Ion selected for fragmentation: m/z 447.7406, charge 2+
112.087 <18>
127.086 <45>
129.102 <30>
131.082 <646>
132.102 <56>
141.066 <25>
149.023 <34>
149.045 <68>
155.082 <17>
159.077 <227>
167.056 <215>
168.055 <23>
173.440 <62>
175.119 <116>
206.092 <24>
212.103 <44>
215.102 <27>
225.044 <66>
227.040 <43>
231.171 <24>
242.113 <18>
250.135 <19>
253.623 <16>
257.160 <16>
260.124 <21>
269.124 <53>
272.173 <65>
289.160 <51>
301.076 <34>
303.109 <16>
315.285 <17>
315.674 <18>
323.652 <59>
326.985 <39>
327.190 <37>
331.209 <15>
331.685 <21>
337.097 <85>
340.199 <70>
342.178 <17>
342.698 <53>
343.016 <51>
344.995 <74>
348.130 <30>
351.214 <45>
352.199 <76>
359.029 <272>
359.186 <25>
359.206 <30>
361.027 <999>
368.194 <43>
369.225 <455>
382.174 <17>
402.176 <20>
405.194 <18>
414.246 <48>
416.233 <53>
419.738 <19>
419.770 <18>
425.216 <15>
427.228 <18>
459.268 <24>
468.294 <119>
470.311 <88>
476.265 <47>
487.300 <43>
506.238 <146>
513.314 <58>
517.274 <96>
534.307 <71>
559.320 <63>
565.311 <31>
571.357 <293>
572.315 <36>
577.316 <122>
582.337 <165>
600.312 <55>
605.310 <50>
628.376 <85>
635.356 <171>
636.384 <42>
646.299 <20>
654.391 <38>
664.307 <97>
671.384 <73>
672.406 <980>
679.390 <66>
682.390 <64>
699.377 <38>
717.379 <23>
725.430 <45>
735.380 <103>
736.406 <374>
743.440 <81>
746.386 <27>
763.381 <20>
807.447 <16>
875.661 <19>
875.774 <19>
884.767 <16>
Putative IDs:
  SATTRM(+15.99)VL - secure, 99%
Monoisotopic mass: 893.4641 Da; Explained intensity: 43%; Bonds covered: 7 of 7; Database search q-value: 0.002; Protein: Solute carrier family 35 member F6 (SLC35F6, Q8N357); Location: 288-295; Order taken from the database: none
Ions assigned: immonium R-NH3 (112.09), a2 (131.08), y1 (132.10), b2-H2O (141.07), b2 (159.08), y2 (231.17), b3-H2O (242.11), b5-H2O 2+ (250.14), b3 (260.12), b6-H2O 2+ (323.65), int. TTR (359.21), int. TRM(+15.99) (405.19), y4-CH4SO (470.31), int. TTRM(+15.99) (506.24), b5 (517.27), y4 (534.31), y5-CH4SO (571.36), b6-CH4SO (600.31), y5 (635.36), b6-H2O (646.30), b6 (664.31), y6-CH4SO (672.41), b7-CH4SO (699.38), a7 (735.38), y6 (736.41), y7-CH4SO (743.44), b7 (763.38), y7 (807.45)
Likely co-fragmented peptide: GTGPNVPPR, 2+, precursor 447.74. Ions: y1 (175.12), y2 (272.17), y3 (369.23), y4 (468.29), y5 (582.34), y6 (679.39)

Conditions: This sample is of Homo sapiens origin. Digestion enzyme: none used. The measurements were made on Orbitrap Fusion.